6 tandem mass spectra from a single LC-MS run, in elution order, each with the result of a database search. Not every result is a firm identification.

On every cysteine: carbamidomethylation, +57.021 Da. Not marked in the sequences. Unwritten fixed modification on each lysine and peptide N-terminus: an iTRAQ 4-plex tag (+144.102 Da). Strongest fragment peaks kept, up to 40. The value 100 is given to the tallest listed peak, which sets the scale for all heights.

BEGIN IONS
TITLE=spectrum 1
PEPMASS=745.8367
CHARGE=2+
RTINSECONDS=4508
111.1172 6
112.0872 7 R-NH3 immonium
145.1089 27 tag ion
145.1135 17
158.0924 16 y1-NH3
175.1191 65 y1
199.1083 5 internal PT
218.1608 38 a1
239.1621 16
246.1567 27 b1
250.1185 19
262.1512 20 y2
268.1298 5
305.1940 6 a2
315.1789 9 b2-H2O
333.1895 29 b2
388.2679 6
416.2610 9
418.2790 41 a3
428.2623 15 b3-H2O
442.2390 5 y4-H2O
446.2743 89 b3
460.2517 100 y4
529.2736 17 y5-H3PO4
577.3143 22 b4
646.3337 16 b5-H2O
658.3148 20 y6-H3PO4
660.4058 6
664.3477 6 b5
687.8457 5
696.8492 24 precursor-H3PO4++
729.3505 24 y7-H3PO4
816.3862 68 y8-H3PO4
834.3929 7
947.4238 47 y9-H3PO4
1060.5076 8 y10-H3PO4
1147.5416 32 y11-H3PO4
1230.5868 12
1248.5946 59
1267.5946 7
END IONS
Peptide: TSLMSAES[Phospho]PTSR
Posterior probability: 98%
Other candidates: nothing close
Intensity explained: 82%
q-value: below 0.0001
Observed mass: 1489.659 Da
Order not fixed by the main ion series: A6-S8, P9-T10

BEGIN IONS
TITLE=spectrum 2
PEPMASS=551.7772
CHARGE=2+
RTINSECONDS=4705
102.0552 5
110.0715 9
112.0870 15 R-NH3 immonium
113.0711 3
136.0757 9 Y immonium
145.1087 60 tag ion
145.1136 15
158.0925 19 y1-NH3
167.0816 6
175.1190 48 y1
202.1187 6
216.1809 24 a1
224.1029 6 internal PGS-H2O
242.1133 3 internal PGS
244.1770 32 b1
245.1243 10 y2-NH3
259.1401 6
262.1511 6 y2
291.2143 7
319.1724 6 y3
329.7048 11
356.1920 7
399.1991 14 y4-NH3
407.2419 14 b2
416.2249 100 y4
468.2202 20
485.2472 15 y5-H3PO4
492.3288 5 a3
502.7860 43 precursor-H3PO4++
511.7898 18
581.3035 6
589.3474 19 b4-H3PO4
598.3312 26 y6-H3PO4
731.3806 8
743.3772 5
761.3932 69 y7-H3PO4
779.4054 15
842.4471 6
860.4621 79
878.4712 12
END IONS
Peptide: VYLS[Phospho]PGSR
Posterior probability: 99%
Other candidates: nothing close
Intensity explained: 69%
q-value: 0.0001
Observed mass: 1101.540 Da
Order not fixed by the main ion series: L3-S4

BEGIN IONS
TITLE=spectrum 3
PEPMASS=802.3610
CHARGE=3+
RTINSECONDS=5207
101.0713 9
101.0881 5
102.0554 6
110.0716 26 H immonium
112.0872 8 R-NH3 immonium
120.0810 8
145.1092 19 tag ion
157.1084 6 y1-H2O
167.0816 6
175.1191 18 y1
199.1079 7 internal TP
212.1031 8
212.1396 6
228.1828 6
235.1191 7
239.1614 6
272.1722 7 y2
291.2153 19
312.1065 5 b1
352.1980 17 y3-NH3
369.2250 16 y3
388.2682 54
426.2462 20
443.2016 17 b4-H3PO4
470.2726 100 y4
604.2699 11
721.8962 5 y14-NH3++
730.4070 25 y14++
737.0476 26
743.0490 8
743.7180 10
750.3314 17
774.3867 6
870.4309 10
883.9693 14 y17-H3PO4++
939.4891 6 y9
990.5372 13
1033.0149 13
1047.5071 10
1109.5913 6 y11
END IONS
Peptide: S[Phospho]GGDTHS[Phospho]PPRGLGPSIDTPPR
Posterior probability: 80%
Other candidates: S[Phospho]GGDT[Phospho]HSPPRGLGPSIDTPPR, probability 10%
The site of the modification is ambiguous.
Observed mass: 2404.061 Da

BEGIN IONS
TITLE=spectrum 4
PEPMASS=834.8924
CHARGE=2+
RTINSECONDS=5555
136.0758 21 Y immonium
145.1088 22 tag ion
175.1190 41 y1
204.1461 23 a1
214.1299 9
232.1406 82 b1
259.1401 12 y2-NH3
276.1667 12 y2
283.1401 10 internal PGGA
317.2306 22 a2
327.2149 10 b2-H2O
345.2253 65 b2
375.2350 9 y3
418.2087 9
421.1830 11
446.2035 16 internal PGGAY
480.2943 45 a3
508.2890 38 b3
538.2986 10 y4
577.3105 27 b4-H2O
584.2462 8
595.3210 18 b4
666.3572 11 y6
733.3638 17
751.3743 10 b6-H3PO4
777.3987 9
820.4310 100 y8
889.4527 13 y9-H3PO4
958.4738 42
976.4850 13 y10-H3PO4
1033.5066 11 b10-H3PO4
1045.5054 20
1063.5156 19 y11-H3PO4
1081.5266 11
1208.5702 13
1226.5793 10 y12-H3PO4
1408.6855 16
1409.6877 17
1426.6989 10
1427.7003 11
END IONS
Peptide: SLYSSS[Phospho]PGGAYVTR
Posterior probability: 95%
Other candidates: nothing close
Intensity explained: 77%
Observed mass: 1667.770 Da
Order not fixed by the main ion series: S5-S6, P7-G8, G9-A10

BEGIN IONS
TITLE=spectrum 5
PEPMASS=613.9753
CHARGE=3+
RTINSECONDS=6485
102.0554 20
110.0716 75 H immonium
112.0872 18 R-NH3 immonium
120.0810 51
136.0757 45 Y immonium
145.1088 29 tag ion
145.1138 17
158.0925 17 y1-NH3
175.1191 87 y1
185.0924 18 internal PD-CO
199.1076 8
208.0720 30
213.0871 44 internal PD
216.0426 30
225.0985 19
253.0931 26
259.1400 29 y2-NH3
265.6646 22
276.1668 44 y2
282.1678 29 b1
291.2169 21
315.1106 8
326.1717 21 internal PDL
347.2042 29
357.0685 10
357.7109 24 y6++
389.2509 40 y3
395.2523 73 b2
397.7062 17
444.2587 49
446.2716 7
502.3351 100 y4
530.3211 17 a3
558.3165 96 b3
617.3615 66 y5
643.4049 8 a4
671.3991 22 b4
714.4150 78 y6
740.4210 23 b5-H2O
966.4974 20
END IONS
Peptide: HLYISSS[Phospho]NPDLITR
Posterior probability: 40%
Other candidates: HLYISS[Phospho]SNPDLITR, probability 30%; HLYIS[Phospho]SSNPDLITR, probability 30%
The site of the modification is ambiguous.
Observed mass: 1838.904 Da

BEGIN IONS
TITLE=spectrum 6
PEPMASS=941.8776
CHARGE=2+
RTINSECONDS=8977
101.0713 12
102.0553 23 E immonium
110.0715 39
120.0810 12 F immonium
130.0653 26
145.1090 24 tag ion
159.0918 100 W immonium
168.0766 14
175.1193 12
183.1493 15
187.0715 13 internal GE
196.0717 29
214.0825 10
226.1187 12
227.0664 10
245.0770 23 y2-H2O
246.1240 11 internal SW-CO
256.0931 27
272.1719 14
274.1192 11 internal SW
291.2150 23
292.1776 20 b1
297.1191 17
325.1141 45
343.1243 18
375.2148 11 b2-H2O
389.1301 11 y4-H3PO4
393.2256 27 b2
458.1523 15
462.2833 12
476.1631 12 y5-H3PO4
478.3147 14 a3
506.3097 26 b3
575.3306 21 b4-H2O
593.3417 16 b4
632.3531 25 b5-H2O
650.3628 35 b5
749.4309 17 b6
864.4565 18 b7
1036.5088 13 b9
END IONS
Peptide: FTLSGVDGDSWSS[Phospho]GED
Posterior probability: 50%
Other candidates: FTLSGVDGDSWS[Phospho]SGED, probability 30%; FTLSGVDGDS[Phospho]WSSGED, probability 15%
The site of the modification is ambiguous.
Observed mass: 1881.741 Da

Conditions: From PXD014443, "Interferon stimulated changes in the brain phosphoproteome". The specimen is from Mus musculus. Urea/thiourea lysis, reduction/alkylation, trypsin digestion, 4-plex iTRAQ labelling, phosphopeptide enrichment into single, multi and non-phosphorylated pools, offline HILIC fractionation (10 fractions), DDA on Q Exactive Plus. Sample details: material: primary astrocytes; extract: singly phosphorylated peptides; fraction: 2. The proteins had been digested by trypsin.